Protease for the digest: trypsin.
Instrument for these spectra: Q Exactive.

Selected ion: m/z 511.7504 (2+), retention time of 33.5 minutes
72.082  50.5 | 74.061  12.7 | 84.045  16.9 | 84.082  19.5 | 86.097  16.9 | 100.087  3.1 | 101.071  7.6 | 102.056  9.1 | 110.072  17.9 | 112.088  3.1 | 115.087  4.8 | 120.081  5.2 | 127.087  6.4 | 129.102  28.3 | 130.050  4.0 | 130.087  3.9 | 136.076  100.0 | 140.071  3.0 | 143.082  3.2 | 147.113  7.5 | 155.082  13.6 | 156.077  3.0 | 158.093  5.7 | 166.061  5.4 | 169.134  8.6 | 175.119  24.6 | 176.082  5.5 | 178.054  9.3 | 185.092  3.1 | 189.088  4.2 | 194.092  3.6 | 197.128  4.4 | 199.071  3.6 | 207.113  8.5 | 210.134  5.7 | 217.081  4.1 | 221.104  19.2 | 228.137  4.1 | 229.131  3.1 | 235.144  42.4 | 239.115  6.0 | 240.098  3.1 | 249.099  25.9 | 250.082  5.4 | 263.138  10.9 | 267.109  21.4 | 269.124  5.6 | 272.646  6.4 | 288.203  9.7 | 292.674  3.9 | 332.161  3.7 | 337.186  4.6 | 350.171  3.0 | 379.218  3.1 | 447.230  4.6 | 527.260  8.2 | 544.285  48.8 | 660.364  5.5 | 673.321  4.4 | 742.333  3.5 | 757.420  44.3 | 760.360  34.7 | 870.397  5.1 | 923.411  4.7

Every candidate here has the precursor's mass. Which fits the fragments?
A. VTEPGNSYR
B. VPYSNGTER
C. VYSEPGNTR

Choose C, VYSEPGNTR.

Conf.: 0.99
Labelled peaks:
72.08 → Imm-V
74.06 → Imm-T
84.05 → Imm-E-H2O
102.06 → Imm-E
112.09 → Imm-R-NH3
127.09 → internal PG-CO
136.08 → Imm-Y
155.08 → internal PG
158.09 → y1-NH3
175.12 → y1
189.09 → internal SE-CO
199.07 → internal SE-H2O
217.08 → internal SE
235.14 → a2
263.14 → b2
269.12 → internal PGN
272.65 → y5^2
332.16 → b3-H2O
350.17 → b3
447.23 → y4
527.26 → y5-NH3
544.29 → y5
673.32 → y6
760.36 → y7
923.41 → y8